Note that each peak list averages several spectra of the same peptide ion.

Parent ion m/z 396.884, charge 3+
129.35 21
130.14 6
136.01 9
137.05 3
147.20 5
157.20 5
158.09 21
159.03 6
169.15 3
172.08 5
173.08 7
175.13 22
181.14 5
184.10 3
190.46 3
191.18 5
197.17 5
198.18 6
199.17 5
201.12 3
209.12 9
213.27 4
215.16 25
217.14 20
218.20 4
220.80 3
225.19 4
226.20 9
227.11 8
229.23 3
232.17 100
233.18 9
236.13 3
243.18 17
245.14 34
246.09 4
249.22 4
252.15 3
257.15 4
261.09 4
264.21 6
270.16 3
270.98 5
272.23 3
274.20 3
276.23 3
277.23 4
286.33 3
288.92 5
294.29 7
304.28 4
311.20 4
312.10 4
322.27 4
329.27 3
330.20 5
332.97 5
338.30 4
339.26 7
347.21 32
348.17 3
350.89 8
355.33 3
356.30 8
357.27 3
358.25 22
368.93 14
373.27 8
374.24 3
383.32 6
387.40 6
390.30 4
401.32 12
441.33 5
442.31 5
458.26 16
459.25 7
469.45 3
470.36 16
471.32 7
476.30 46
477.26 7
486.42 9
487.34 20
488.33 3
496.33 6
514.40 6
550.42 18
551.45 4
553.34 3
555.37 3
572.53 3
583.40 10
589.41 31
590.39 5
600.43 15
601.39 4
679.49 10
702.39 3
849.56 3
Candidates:
#1 NKPFLLEDGR (high)
Mods: none | Elemental formula: C53H85N15O16 | Calculated mass: 1187.6299 Da | Matched intensity: 46% | Stretches of unproven order: N1-K2
Peaks accounted for: {"158.09": "y1-NH3", "175.13": "y1", "215.16": "a2 or y2-NH3", "225.19": "b2-H2O", "226.20": "b2-NH3", "232.17": "y2", "243.18": "b2", "322.27": "b3-H2O", "347.21": "y3", "458.26": "y4-H2O", "470.36": "b8-H2O 2+ or b4-NH3", "476.30": "y4", "477.26": "y4 isotope", "487.34": "b4", "488.33": "b4 isotope", "583.40": "b5-NH3", "589.41": "y5", "590.39": "y5 isotope", "600.43": "b5", "601.39": "b5 isotope", "702.39": "y6", "849.56": "y7"}

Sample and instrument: Organism of origin: Zea mays. Dissociation method: HCD. Fragment m/z values are accurate only to about 0.5.